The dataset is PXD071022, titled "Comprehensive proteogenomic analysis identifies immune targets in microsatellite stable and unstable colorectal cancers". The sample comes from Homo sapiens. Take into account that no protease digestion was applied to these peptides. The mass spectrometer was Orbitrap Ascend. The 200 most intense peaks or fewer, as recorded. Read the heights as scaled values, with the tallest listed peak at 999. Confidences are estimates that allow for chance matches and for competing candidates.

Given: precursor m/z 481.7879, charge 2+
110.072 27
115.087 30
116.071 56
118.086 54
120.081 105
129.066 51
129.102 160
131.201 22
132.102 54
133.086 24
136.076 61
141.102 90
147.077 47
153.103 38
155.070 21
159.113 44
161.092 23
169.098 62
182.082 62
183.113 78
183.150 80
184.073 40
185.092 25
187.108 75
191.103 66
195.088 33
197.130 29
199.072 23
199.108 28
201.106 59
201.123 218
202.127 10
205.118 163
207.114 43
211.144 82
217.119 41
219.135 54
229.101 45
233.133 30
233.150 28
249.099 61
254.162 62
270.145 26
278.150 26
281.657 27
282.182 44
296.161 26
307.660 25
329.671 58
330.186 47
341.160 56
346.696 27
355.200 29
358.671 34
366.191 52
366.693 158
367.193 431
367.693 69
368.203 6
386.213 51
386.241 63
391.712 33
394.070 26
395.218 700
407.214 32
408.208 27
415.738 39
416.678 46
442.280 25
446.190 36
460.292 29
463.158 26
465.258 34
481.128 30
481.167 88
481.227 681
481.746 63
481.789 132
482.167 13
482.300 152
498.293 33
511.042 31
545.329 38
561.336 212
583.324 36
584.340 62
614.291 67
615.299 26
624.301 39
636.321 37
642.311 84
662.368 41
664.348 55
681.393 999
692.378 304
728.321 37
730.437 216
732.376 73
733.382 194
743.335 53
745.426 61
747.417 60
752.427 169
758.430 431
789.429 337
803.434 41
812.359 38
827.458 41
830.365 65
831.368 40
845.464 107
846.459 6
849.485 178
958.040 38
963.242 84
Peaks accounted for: 386.241 [y4], 584.340 [y6 +PT], 681.393 [y7 +P], 752.427 [y8 +A], 849.485 [y9 +P], 211.144 [b2 +LP], 282.182 [b3 +A], 745.426 [b8], 201.123 [y2-NH3], 368.203 [y8-NH3++], 183.150 [a2], 481.789 [prec++], 270.145 [int TPA], 278.150 [int PPT-H2O], 296.161 [int PPT], 202.127 [y2-NH3 isotope]
Interpretation: LPAPPTPAKA
Confidence in the match: 0.99
Modifications: none
Elemental formula: C45H75N11O12
Calculated monoisotopic mass: 961.5597 Da
Precursor error: +1.6 ppm
Matched intensity: 21%
Bonds covered: 6 of 9
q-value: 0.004
From protein: Zinc finger and BTB domain-containing protein 45 (ZBTB45, Q96K62)
Position in protein: 181-190
Protein's organism: Homo sapiens
Order not fixed by the main ion series: P5-T6, P7-A8, K9-A10